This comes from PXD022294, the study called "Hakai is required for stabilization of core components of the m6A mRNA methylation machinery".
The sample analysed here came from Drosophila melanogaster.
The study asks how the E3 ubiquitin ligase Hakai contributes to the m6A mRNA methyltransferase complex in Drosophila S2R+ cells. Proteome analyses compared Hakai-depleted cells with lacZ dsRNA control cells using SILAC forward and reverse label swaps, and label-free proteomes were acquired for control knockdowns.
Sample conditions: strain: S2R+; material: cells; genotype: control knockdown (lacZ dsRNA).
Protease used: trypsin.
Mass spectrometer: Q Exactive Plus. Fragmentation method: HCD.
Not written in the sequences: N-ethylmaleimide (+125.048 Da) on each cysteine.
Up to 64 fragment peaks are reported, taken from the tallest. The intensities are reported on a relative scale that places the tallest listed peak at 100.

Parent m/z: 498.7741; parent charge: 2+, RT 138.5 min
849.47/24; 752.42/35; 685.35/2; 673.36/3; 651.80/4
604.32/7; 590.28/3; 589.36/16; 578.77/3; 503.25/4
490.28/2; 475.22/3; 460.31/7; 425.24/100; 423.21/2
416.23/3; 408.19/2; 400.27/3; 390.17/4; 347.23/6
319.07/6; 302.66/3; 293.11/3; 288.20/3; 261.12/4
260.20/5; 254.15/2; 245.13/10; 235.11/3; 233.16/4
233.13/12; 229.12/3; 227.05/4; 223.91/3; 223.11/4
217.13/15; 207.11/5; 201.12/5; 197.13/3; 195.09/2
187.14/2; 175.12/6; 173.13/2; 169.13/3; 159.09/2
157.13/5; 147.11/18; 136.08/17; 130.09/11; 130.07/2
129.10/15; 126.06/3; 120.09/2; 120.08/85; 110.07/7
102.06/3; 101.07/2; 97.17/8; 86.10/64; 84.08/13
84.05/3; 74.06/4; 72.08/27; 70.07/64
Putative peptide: FPYELSIK, 0.99
PTMs: none
Monoisotopic mass: 995.5328 Da
Precursor mass error: +0.9 ppm
Explained intensity: 79%
Bonds covered: 7 of 7
Observed mass: 995.534 Da
Residues the ladder does not order: none
Assigned peaks: imm(P) (70.07) | imm(E-18) (84.05) | imm(K-17) (84.08) | imm(L/I) (86.10) | imm(E) (102.06) | imm(F) (120.08) | y1-18 (129.10) | y1-17 (130.09) | imm(Y) (136.08) | y1 (147.11) | int. LS-28 (173.13) | int. LS (201.12) | a2 (217.13) | int. PY-28 (233.13) | b2 (245.13) | y2 (260.20) | int. PY (261.12) | int. YE (293.11) | y3 (347.23) | int. PYE (390.17) | b3 (408.19) | y7-18^2+ (416.23) | y7^2+ (425.24) | y4 (460.31) | int. PYEL (503.25) | y5 (589.36) | int. PYELS (590.28) | y6 (752.42) | y7 (849.47)